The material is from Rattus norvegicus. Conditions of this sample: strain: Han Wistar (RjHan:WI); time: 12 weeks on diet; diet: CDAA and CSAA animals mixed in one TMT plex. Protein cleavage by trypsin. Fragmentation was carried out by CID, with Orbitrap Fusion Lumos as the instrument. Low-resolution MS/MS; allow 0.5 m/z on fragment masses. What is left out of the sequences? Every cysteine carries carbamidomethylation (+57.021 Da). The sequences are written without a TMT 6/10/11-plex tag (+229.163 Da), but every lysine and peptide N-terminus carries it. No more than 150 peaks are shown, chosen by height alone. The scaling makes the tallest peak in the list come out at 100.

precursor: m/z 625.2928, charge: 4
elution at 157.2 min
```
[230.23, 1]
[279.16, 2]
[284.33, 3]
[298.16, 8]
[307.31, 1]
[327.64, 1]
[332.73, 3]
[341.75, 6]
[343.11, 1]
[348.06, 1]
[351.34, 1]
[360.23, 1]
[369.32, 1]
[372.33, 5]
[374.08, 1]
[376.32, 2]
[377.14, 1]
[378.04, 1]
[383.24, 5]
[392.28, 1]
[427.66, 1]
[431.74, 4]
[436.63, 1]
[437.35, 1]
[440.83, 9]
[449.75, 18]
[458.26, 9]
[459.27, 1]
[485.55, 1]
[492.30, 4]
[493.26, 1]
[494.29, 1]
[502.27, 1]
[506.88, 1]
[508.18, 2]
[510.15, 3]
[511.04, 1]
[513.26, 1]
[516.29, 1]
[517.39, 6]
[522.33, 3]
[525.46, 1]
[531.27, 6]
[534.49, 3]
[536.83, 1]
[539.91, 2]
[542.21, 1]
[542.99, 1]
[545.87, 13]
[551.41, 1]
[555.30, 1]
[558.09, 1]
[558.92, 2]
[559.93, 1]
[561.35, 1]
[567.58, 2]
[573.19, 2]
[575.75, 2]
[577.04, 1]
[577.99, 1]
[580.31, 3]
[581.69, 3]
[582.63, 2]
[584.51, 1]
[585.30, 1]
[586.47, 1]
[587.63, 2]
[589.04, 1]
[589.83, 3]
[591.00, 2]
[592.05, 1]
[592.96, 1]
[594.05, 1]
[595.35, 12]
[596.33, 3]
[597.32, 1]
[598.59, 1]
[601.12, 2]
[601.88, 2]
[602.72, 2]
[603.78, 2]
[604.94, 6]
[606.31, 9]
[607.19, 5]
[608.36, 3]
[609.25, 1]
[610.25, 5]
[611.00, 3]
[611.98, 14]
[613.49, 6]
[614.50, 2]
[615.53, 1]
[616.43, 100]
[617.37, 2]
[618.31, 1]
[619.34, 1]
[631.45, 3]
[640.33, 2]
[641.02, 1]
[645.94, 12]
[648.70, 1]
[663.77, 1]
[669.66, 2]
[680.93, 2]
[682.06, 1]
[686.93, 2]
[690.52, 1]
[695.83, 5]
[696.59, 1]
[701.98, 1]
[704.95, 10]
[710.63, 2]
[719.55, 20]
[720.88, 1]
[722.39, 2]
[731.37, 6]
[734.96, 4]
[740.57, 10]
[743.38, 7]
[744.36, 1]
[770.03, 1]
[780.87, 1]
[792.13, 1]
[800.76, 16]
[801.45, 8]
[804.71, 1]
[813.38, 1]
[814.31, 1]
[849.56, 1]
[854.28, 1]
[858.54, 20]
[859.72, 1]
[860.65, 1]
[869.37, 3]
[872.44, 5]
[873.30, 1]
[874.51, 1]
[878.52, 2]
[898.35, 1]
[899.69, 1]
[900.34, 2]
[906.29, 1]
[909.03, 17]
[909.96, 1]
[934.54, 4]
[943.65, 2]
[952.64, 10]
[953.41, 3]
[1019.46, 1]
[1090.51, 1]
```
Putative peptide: LDHSTDYFAEAFEHNGRPY
Est. probability: 99%
Modified residues: only the fixed ones
Elemental formula: C110[13C]4H157N28[15N]O35
Calculated mass: 2497.1501 Da
Backbone bonds with an ion: 14 of 18
Taxon: Rattus norvegicus
Specificity: one end was not made by the enzyme
Matched peaks:
* 279.16 = y(2)
* 492.30 = y(4)
* 606.31 = y(5)
* 743.38 = y(6)
* 872.44 = y(7)
* 545.87 = y(9)(2+)
* 610.25 = y(10)(2+)
* 645.94 = y(11)(2+)
* 800.76 = y(13)(2+)
* 858.54 = y(14)(2+)
* 909.03 = y(15)(2+)
* 952.64 = y(16)(2+)
* 458.26 = b(2)
* 595.35 = b(3)
* 449.75 = b(6)(2+)
* 640.33 = b(9)(2+)
* 704.95 = b(10)(2+)
* 740.57 = b(11)(2+)
* 878.52 = b(13)(2+)
* 719.55 = y(12)(2+) or y(18)(3+)
* 459.27 = b(2) M+1
* 493.26 = y(4) M+1
* 596.33 = b(3) M+1
* 607.19 = y(5) M+1
* 744.36 = y(6) M+1
* 873.30 = y(7) M+1